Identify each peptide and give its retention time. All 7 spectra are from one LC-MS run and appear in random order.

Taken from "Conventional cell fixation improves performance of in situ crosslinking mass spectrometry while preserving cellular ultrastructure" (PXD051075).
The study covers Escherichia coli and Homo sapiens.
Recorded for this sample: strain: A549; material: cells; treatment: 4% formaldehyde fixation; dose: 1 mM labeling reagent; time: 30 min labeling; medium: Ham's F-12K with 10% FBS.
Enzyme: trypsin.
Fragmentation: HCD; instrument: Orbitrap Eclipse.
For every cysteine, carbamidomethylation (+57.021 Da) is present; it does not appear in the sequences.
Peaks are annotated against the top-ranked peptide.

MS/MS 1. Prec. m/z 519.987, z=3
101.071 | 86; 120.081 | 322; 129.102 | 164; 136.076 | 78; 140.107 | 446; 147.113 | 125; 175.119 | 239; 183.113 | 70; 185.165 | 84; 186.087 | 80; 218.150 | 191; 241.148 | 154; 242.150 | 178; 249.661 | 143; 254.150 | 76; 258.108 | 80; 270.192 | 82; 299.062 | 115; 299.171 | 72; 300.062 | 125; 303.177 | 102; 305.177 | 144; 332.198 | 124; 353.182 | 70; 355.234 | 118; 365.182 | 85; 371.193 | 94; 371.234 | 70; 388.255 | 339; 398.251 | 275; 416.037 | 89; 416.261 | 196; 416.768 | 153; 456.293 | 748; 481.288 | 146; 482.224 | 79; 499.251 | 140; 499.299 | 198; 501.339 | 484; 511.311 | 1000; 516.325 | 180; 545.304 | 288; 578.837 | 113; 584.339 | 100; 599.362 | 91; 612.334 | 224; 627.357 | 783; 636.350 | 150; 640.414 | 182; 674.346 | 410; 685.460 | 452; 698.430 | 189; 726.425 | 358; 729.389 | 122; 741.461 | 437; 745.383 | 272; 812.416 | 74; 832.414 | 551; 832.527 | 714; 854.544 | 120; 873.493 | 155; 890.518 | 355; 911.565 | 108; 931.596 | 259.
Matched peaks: 147.113 [y1 +K], 218.150 [y2 +A], 388.255 [y4 +GL], 501.339 [y5 +L], 685.460 [y6 +K[Propionyl]], 832.527 [y7 +F], 416.768 [y7 2+], 931.596 [y8 +V], 270.192 [b2 +RL], 398.251 [b3 +Q], 499.299 [b4 +T], 627.357 [b5 +Q], 726.425 [b6 +V], 873.493 [b7 +F], 129.102 [y1-H2O], 481.288 [b4-H2O], 241.148 [b4-H2O 2+], 305.177 [b5-H2O 2+], 599.362 [a5], 698.430 [a6], 242.150 [int. GLA], 355.234 [int. K[Propionyl]LG], 101.071 [imm(Q)], 120.081 [imm(F)]
Candidates, best first:
1. RLQTQVFK[Propionyl]LGLAK, good
tR = 99.0 min

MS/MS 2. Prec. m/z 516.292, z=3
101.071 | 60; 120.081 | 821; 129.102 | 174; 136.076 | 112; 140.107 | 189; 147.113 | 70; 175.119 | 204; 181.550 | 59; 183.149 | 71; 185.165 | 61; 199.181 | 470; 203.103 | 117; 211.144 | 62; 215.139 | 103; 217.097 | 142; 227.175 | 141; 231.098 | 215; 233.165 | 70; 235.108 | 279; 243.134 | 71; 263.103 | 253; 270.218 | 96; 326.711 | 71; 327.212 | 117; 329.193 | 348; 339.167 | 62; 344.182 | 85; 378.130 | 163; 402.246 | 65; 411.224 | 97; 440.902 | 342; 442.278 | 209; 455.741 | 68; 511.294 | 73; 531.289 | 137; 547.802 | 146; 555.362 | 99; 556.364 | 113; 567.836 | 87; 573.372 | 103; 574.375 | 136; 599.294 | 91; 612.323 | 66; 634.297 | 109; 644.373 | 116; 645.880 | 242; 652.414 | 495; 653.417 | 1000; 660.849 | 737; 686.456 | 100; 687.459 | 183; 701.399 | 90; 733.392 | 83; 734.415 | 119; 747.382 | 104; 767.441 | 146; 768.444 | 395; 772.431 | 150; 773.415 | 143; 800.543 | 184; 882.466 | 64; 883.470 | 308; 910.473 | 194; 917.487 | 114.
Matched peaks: 175.119 [y1 +R], 402.246 [y3 +NL], 531.289 [y4 +E], 644.373 [y5 +I], 773.415 [y6 +E], 910.473 [y7 +H], 455.741 [y7 2+], 547.802 [y8 2+ +K[Propionyl]], 612.323 [y9 2+ +E], 660.849 [y10 2+ +P], 440.902 [y10 3+], 227.175 [b2 +LL], 199.181 [a2], 411.224 [int. PEK[Propionyl]]
Candidates, best first:
1. LLPEK[Propionyl]HEIENLR, good
tR = 93.4 min

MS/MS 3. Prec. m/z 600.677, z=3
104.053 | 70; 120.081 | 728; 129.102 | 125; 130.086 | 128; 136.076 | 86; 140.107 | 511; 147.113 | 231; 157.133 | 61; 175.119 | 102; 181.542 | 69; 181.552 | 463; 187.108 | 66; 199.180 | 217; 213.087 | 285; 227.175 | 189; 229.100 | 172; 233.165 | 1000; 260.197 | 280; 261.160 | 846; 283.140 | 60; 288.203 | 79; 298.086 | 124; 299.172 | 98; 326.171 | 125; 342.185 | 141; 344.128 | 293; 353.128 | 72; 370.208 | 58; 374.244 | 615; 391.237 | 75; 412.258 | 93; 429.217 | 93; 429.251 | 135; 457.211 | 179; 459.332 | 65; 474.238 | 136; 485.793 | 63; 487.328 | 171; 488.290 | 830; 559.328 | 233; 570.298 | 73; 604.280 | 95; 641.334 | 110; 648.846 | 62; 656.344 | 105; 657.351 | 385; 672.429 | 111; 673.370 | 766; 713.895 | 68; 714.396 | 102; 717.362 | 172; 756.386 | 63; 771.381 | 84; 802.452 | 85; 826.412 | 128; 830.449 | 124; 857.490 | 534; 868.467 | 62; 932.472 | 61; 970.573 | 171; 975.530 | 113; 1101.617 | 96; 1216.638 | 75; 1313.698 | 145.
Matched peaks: 147.113 [y1 +K], 260.197 [y2 +L], 391.237 [y3 +M], 488.290 [y4 +P], 559.328 [y5 +A], 673.370 [y6 +N], 857.490 [y7 +K[Propionyl]], 429.251 [y7 2+], 970.573 [y8 +L], 485.793 [y8 2+], 1101.617 [y9 +M], 1216.638 [y10 +D], 1313.698 [y11 +P], 657.351 [y11 2+], 713.895 [y12 2+ +L], 261.160 [b2 +FL], 374.244 [b3 +I], 487.328 [b4 +L], 830.449 [b7 +PDM], 129.102 [y1-H2O], 130.086 [y1-NH3], 656.344 [y6-NH3], 233.165 [a2], 459.332 [a4], 802.452 [a7], 199.180 [int. LI-CO], 213.087 [int. PD], 227.175 [int. LI], 229.100 [int. PM], 283.140 [int. NAP], 299.172 [int. K[Propionyl]N], 326.171 [int. LPD], 342.185 [int. PML], 344.128 [int. PDM], 370.208 [int. K[Propionyl]NA], 412.258 [int. LK[Propionyl]N], 457.211 [int. LPDM], 641.334 [int. PDMLK[Propionyl]], 104.053 [imm(M)], 120.081 [imm(F)], 714.396 [y12 2+ 13C]
Candidates, best first:
1. FLILPDMLK[Propionyl]NAPMLK, good
tR = 191.9 min

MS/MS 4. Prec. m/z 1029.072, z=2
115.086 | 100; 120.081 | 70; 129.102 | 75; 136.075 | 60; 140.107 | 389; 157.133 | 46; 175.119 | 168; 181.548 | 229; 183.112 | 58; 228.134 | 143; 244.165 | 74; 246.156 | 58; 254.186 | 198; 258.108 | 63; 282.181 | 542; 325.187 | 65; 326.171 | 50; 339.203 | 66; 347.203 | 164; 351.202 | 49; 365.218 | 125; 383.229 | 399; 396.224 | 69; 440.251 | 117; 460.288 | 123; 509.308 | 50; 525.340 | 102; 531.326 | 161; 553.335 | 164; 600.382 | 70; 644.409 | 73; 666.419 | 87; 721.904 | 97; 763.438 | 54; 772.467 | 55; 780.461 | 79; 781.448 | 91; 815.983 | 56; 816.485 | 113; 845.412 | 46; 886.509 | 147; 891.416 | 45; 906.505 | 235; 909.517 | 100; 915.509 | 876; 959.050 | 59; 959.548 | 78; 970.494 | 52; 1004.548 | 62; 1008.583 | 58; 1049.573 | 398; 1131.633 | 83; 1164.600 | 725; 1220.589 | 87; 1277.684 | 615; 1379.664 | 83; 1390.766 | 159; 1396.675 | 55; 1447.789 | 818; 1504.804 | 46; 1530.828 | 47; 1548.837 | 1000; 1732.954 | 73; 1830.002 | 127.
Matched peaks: 175.119 [y1 +R], 246.156 [y2 +A], 347.203 [y3 +T], 460.288 [y4 +L], 531.326 [y5 +A], 644.409 [y6 +L], 772.467 [y7 +Q], 886.509 [y8 +N], 1049.573 [y9 +Y], 1164.600 [y10 +D], 1277.684 [y11 +I], 1390.766 [y12 +L], 1447.789 [y13 +G], 1548.837 [y14 +T], 1732.954 [y15 +K[Propionyl]], 1830.002 [y16 +P], 915.509 [y16 2+], 228.134 [b2 +LN], 325.187 [b3 +P], 509.308 [b4 +K[Propionyl]], 780.461 [b7 +TGL], 906.505 [b16 2+], 1530.828 [y14-H2O], 763.438 [b7-NH3], 254.186 [int. PK[Propionyl]-CO], 282.181 [int. PK[Propionyl]], 365.218 [int. PK[Propionyl]T-H2O], 383.229 [int. PK[Propionyl]T], 396.224 [int. NPK[Propionyl]], 440.251 [int. PK[Propionyl]TG], 553.335 [int. PK[Propionyl]TGL], 666.419 [int. PK[Propionyl]TGLI], 136.075 [imm(Y)]
Candidates, best first:
1. LNPK[Propionyl]TGLIDYNQLALTAR, good
tR = 149.8 min

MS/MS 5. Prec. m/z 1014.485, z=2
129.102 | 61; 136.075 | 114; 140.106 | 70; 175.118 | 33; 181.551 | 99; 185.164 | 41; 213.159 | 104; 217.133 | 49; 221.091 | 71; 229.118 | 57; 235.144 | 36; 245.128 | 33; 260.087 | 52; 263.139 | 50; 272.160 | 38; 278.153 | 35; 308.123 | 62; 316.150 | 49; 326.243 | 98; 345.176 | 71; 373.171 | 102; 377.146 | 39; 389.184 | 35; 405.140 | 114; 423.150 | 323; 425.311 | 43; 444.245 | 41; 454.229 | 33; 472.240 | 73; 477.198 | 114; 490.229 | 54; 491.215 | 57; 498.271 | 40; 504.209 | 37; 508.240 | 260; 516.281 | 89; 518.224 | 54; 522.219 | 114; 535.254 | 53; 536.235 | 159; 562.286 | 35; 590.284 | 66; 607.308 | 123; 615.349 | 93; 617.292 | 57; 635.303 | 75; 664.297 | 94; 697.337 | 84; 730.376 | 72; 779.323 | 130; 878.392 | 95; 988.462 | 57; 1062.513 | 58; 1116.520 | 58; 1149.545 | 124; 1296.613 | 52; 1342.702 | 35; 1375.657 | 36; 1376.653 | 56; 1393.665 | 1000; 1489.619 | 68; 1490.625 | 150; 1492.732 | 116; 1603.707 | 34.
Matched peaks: 278.153 [y2 +MK], 535.254 [y4 +EQ], 664.297 [y5 +E], 779.323 [y6 +D], 878.392 [y7 +V], 1062.513 [y8 +K[Propionyl]], 1149.545 [y9 +S], 1296.613 [y10 +F], 1393.665 [y11 +P], 697.337 [y11 2+], 1492.732 [y12 +V], 221.091 [b2 +YG], 308.123 [b3 +S], 423.150 [b4 +D], 536.235 [b5 +I], 635.303 [b6 +V], 129.102 [y1-H2O], 389.184 [y3-NH3], 1375.657 [y11-H2O], 405.140 [b4-H2O], 518.224 [b5-H2O], 617.292 [b6-H2O], 508.240 [a5], 607.308 [a6], 185.164 [int. IV-CO], 213.159 [int. IV], 217.133 [int. PF-CO], 229.118 [int. DI], 245.128 [int. PF], 260.087 [int. GSD], 272.160 [int. SK[Propionyl]], 316.150 [int. SDI], 373.171 [int. GSDI], 516.281 [int. PFSK[Propionyl]], 615.349 [int. PFSK[Propionyl]V], 730.376 [int. PFSK[Propionyl]VD], 136.075 [imm(Y)], 1376.653 [y11-H2O 13C]
Candidates, best first:
1. YGSDIVPFSK[Propionyl]VDEEQMK, good
tR = 130.3 min

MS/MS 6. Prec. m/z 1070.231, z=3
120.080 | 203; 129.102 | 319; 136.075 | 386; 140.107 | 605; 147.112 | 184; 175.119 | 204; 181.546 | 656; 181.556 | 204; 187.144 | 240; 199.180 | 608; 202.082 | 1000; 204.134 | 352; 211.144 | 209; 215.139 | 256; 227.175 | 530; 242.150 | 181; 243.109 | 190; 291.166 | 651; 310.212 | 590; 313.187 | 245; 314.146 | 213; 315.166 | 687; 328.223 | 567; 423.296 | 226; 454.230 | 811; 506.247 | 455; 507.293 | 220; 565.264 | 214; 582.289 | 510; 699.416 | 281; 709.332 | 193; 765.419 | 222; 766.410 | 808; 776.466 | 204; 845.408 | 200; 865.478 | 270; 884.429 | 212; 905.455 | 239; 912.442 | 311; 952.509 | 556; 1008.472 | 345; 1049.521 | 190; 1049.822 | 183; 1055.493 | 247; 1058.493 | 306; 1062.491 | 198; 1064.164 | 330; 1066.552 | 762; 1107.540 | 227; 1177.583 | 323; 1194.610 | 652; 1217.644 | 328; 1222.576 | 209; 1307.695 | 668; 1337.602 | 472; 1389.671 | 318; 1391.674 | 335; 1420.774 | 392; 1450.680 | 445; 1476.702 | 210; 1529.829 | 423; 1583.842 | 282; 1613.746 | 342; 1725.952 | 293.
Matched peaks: 147.112 [y1 +K], 204.134 [y2 +G], 291.166 [y3 +S], 454.230 [y4 +Y], 582.289 [y5 +Q], 766.410 [y6 +K[Propionyl]], 865.478 [y7 +V], 952.509 [y8 +S], 1066.552 [y9 +N], 1194.610 [y10 +Q], 1307.695 [y11 +L], 1420.774 [y12 +L], 1583.842 [y13 +Y], 227.175 [b2 +II], 328.223 [b3 +T], 129.102 [y1-H2O], 565.264 [y5-NH3], 1049.521 [y9-NH3], 1177.583 [y10-NH3], 310.212 [b3-H2O], 423.296 [b4-H2O], 199.180 [a2], 187.144 [int. IT-CO], 202.082 [int. NS], 215.139 [int. IT], 242.150 [int. QI], 243.109 [int. QN], 313.187 [int. K[Propionyl]Q], 314.146 [int. QNA], 136.075 [imm(Y)]
Candidates, best first:
1. IITITGTQDQIQNAQYLLQNSVK[Propionyl]QYSGK, good
tR = 180.6 min

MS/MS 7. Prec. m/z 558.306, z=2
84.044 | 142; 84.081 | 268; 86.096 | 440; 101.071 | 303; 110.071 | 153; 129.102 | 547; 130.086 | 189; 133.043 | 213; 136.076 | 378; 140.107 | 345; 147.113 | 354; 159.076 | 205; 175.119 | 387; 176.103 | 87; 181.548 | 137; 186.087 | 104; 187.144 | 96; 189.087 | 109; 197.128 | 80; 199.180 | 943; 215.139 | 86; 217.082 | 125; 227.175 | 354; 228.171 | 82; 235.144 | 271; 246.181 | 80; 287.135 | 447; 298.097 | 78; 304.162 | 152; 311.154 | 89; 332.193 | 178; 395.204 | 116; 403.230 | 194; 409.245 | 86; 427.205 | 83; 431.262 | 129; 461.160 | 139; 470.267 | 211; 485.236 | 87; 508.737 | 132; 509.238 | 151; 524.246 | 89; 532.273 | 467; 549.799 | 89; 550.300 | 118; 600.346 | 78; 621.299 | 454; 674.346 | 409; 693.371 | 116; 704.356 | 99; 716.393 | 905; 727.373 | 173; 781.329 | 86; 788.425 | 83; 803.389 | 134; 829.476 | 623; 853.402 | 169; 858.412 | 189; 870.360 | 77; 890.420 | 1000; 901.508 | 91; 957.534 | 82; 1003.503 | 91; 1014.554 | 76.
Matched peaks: 175.119 [y1 +R], 304.162 [y2 +E], 403.230 [y3 +V], 532.273 [y4 +E], 716.393 [y5 +K[Propionyl]], 829.476 [y6 +I], 957.534 [y7 +Q], 1014.554 [y8 +G], 159.076 [b2 +TG], 287.135 [b3 +Q], 470.267 [y7-H2O 2+], 84.044 [imm(E-H2O)], 86.096 [imm(L/I)], 101.071 [imm(Q)]
Candidates, best first:
1. TGQIK[Propionyl]EVER, good
tR = 38.2 min